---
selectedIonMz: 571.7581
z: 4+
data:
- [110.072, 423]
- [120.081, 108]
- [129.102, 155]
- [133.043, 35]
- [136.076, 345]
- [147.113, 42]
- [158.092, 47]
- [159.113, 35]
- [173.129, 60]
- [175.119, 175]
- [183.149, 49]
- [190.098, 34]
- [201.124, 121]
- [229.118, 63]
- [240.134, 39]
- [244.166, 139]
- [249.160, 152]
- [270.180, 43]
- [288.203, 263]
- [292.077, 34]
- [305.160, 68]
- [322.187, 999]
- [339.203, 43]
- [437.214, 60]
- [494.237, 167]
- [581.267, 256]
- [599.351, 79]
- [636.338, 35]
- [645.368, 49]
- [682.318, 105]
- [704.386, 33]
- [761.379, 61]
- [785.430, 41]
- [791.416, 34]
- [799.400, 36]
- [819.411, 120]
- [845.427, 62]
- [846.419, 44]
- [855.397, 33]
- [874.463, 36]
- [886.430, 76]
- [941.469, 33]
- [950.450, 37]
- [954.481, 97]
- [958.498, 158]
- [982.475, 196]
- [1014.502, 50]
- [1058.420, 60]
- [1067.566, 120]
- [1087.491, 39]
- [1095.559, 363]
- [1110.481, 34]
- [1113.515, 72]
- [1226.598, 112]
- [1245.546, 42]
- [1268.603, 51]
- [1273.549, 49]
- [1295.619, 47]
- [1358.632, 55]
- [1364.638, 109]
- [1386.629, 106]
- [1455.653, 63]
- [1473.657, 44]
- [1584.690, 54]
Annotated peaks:
y2+	322.187
imm H	110.072
b9+	1095.559
imm Y	136.076
y5+	581.267
y1+	175.119
y4+	494.237
b8+	958.498
a2+	249.160
a9+	1067.566
b10+	1226.598
imm F	120.081
b11+	1386.629
y6+	682.318
y2-NH3+	305.160
b12-H2O+	1455.653
y9+	1058.420
y3+	437.214
a11+	1358.632
b13-H2O+	1584.690
y1-NH3+	158.092
b12+	1473.657
imm C(cam)	133.043
internal MC(cam)	292.077
b8-NH3+	941.469
Top hit: LYDRPLAEHMC(cam)SETSGDFR
Chance of being right: 0.99
Modifications: carbamidomethylation on C11 | Backbone bonds with an ion: 11 of 18 | Order not shown by the fragments: L1-E8

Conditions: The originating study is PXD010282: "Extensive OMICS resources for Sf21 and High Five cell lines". Organisms in this study: Spodoptera frugiperda and Trichoplusia ni. Proteins were cut into peptides with trypsin. Where isotope peaks gave a fragment's charge, it was converted to its singly charged m/z.